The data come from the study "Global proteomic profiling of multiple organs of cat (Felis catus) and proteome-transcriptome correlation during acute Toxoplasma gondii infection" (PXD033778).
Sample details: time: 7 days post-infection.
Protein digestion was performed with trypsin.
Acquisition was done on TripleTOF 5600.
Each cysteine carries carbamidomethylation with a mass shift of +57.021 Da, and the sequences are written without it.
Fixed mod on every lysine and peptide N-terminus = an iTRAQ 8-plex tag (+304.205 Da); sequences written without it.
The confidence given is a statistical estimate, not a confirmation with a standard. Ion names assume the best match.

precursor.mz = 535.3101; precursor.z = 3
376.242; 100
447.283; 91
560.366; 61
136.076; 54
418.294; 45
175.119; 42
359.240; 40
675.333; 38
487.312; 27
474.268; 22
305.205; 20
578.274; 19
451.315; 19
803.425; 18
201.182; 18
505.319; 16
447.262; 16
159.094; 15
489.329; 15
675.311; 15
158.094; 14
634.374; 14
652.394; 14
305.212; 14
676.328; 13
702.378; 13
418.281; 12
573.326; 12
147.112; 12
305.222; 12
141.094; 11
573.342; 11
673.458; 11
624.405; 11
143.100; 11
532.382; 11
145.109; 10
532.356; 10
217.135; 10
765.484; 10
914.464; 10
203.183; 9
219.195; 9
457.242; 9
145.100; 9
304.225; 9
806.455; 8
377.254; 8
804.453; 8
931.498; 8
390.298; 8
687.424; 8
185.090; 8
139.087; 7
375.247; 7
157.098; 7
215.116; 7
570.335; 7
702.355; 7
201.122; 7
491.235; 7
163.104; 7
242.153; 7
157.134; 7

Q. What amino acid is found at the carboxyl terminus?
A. Arginine [R].

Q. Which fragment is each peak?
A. y1 +R 175.119, y3 +AL 359.240, y4 +D 474.268, y5 +V 573.342, y6 +E 702.378, y7 +T 803.425, b2 +AA 447.283, b3 +I 560.366, b4 +L 673.458, y1-NH3 158.094, y4-NH3 457.242, y8-NH3 914.464, a3 532.382, cleaved tag 305.212

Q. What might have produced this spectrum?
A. AAILQTEVDALR
P(correct): 0.99